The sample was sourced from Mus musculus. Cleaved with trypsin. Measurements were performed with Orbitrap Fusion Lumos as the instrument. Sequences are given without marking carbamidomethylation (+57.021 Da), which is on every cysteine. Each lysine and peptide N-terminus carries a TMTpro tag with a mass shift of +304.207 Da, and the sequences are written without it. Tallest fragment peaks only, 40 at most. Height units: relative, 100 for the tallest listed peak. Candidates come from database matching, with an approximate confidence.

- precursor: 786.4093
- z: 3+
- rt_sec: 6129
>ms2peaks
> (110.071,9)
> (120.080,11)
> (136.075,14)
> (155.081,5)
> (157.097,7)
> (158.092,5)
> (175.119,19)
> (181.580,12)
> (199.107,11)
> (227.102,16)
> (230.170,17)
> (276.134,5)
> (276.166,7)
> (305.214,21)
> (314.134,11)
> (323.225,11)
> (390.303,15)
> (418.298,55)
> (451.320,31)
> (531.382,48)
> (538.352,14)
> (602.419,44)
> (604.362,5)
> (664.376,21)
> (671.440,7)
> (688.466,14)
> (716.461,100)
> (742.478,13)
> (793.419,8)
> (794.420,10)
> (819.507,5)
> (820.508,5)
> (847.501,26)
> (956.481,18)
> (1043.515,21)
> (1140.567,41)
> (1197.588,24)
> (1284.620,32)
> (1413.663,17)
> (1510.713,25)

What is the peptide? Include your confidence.
LIANMPESGPSYEFQLTR
Probability: 0.99

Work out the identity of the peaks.
175.119: y1
276.166: y2
664.376: y5
793.419: y6
956.481: y7
1043.515: y8
1140.567: y9
1197.588: y10
1284.620: y11
1413.663: y12
1510.713: y13
418.298: b1
531.382: b2
602.419: b3
716.461: b4
847.501: b5
158.092: y1-NH3
390.303: a1
688.466: a4
819.507: a5
155.081: internal GP
199.107: internal PE-CO
227.102: internal PE
276.134: internal FQ
314.134: internal PES
120.080: imm F
136.075: imm Y
305.214: whole tag
820.508: a5 iso1

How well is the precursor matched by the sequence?
Theoretical m/z = 786.4092, thus error = +0.1 ppm.

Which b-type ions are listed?
b1, b2, b3, b4 and b5.